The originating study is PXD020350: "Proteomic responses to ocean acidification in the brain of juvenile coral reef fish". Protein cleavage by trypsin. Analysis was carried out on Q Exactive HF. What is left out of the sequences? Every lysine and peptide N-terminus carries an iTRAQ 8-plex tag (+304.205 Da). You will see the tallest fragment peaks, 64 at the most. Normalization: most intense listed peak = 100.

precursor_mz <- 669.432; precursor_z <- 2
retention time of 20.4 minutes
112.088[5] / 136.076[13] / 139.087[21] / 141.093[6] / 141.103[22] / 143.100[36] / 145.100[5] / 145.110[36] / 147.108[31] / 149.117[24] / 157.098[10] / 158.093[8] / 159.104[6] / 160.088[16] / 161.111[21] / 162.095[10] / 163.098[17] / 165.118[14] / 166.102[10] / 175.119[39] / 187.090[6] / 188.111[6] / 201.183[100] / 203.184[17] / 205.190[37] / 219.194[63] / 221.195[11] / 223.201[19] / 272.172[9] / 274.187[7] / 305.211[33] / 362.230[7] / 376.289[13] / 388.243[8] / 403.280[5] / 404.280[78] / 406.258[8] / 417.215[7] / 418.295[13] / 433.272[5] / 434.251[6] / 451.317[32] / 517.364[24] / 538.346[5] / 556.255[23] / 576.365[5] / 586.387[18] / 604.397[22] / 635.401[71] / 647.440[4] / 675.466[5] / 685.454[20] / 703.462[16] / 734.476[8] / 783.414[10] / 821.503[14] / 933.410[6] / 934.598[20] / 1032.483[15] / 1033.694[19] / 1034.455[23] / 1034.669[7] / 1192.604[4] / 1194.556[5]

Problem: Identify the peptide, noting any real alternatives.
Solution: VISVPSK
Certainty: strong, 95%

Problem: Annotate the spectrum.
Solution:
- 451.32: y1
- 538.35: y2
- 635.40: y3
- 734.48: y4
- 821.50: y5
- 404.28: b1
- 517.36: b2
- 604.40: b3
- 703.46: b4
- 586.39: b3-H2O
- 685.45: b4-H2O
- 376.29: a1
- 675.47: a4
- 305.21: tag ion

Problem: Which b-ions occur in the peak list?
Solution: b1, b2, b3 and b4.